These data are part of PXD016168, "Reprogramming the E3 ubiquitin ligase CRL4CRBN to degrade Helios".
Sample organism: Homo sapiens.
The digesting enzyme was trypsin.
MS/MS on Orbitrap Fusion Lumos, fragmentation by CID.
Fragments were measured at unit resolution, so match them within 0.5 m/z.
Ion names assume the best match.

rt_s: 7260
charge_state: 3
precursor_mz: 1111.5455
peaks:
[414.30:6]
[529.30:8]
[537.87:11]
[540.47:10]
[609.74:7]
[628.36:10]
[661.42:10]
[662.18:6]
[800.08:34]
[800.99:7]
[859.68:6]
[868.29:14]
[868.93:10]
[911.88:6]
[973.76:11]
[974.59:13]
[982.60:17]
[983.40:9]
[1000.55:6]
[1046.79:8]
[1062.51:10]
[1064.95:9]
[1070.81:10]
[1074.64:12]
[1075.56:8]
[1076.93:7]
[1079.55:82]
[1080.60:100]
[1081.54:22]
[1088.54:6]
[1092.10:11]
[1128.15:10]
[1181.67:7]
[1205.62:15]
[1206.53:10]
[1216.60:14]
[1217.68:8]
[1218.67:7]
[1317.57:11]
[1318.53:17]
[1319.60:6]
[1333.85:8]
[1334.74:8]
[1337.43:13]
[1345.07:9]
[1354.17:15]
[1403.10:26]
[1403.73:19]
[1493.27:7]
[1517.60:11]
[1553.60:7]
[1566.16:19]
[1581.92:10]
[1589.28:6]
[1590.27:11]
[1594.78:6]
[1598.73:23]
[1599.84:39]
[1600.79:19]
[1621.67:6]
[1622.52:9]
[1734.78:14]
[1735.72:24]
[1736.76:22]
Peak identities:
| m/z | ion |
|---|---|
| 529.30 | y(4) |
| 537.87 | b(8)++ |
| 540.47 | y(9)++ |
| 628.36 | y(5) |
| 661.42 | b(4) |
| 800.08 | y(14)++ |
| 868.29 | b(13)++ or y(7)-NH3 |
| 973.76 | b(7) or y(25)+++ |
| 982.60 | y(8) |
| 1000.55 | y(17)++ |
| 1062.51 | y(9)-NH3 |
| 1064.95 | y(18)++ |
| 1074.64 | b(8) |
| 1075.56 | b(8) iso1 |
| 1079.55 | y(9) |
| 1205.62 | b(9) |
| 1206.53 | b(9) iso1 |
| 1216.60 | y(10) |
| 1217.68 | y(10) iso1 |
| 1317.57 | y(11) |
| 1333.85 | b(10) |
| 1334.74 | b(10) iso1 |
| 1403.10 | b(23)++ |
| 1598.73 | y(14) |
| 1621.67 | b(12) |
| 1734.78 | b(13) |
Best candidate: [TMT6plex]-ALSC[Carbamidomethyl]PSQTMQC[Carbamidomethyl]QLPALTHPPQEVPC[Carbamidomethyl]PR - 99%
Precursor error: +0.3 ppm | Cleavages seen: 12 of 26 | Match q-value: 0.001 | Protein: SUMO-interacting motif-containing protein 1 (SIMC1, Q8NDZ2) | Neutral mass: 3331.615 Da